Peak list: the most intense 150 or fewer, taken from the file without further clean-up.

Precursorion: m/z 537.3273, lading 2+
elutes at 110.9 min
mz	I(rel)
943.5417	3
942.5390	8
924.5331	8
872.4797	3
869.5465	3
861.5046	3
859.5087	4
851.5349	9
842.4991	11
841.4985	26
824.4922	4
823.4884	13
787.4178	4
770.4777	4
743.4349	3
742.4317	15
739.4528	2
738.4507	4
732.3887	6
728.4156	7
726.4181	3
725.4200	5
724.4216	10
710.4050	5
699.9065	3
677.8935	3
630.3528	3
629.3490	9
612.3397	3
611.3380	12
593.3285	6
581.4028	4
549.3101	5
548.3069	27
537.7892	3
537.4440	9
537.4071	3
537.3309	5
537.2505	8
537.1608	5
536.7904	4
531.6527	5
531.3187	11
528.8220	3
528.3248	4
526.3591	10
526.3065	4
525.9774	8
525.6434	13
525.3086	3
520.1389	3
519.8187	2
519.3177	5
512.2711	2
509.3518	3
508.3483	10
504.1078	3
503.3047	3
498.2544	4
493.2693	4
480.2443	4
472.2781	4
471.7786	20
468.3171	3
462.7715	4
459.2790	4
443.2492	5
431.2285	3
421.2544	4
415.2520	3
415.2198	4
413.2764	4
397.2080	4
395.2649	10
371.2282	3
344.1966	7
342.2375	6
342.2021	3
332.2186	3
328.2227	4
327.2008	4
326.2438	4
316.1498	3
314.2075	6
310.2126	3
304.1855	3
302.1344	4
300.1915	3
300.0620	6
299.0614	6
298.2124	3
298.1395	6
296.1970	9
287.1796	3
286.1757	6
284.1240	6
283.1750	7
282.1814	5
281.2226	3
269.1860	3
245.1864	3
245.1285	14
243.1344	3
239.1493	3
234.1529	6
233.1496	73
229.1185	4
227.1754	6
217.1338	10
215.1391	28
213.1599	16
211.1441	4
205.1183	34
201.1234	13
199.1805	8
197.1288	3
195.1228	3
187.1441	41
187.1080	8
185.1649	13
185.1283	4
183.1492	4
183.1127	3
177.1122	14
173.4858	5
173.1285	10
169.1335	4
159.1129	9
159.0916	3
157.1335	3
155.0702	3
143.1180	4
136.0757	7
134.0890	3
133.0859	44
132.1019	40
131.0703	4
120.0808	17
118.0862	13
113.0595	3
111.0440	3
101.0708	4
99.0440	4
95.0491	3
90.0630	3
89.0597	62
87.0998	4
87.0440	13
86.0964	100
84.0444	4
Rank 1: TLLDSVLVTL
Certainty: 99%
Modifications: none
Chemical formula: C49H88N10O16
Monoisotopic mass: 1072.6380 Da
Bond coverage: 7 of 9
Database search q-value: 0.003
Source protein: Fanconi anemia core complex-associated protein 100 (FAAP100, Q0VG06)
Protein positions: 134-143
Taxon: Homo sapiens
Neutral mass: 1072.640 Da
Peak identities: imm. L/I 86.10, y2 233.15, a2 187.14, y1 132.10, b2 215.14, b8 841.50, b7 742.43, b8-18 823.49, b6-18 611.34, b8 iso1 842.50, b7-18 724.42, y5-18 526.36, b6 629.35, b9-18 924.53, b9 942.54, y7-18 728.42, y3-18 314.21, y2 iso1 234.15, int LDS-18 298.14, int DSV-18 284.12, b4 443.25, b7-18 iso1 725.42, int SVL-18 282.18, int VLVT 413.28, b8-18 iso1 824.49, int LDSV 415.22, int DSV 302.13, b3 328.22, y8 859.51, imm. L/I iso1 87.10, prec-18^2+ 528.32, b2-18 197.13, b6 iso1 630.35, a4 415.25, int LLD 342.20, prec-18^2+ iso1 528.82, b7 iso1 743.43, b3-18 310.21, b6-18 iso1 612.34, y3 332.22, int LDS 316.15, int SVL 300.19, b7-18 iso2 726.42, b9 iso1 943.54, b5-18 512.27

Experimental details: The biological material was derived from Homo sapiens. Recorded for this sample: run type: fraction series; strain: SK-N-MC expressing HLA-A*02:01; material: cells; health: Ewing sarcoma; treatment: interferon gamma; dose: 100 IU/mL; time: 24 h; extract: HLA class I peptides (bb7.2 immunoprecipitation); fraction: 8. Digestion protocol: none (no protease). Acquired on Orbitrap Fusion with HCD.